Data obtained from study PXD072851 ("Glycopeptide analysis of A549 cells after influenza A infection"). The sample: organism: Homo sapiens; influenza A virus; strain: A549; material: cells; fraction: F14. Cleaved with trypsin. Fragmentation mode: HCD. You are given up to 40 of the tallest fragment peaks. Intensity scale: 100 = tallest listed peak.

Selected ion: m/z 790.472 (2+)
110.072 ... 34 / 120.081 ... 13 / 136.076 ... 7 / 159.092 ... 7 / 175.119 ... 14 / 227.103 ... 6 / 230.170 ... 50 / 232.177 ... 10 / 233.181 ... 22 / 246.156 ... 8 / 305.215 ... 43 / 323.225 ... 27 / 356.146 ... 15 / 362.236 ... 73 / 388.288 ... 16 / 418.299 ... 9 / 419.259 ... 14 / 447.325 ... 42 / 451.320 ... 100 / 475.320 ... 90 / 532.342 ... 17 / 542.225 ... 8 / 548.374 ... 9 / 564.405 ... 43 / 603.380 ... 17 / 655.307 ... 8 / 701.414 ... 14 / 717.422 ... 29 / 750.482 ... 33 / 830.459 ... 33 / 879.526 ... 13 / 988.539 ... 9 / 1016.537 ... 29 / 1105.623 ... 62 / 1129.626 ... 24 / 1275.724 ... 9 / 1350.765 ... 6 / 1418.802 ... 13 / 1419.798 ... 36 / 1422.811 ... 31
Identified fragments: y1 = 451.320; y2 = 564.405; y3 = 750.482; y4 = 879.526; y6 = 1105.623; b1 = 362.236; b2 = 475.320; b4 = 701.414; b5 = 830.459; b6 = 1016.537; b7 = 1129.626; a2 = 447.325; a6 = 988.539; int. PE = 227.103; int. PEE = 356.146; int. PEEW = 542.225; int. PEEWL = 655.307; immonium W = 159.092; intact tag = 305.215
Top hit: [TMTpro]-GLPEEWLK[TMTpro] - 99%
Theoretical neutral mass: 1578.9267 Da | Bond coverage: 6 of 7 | Species: Homo sapiens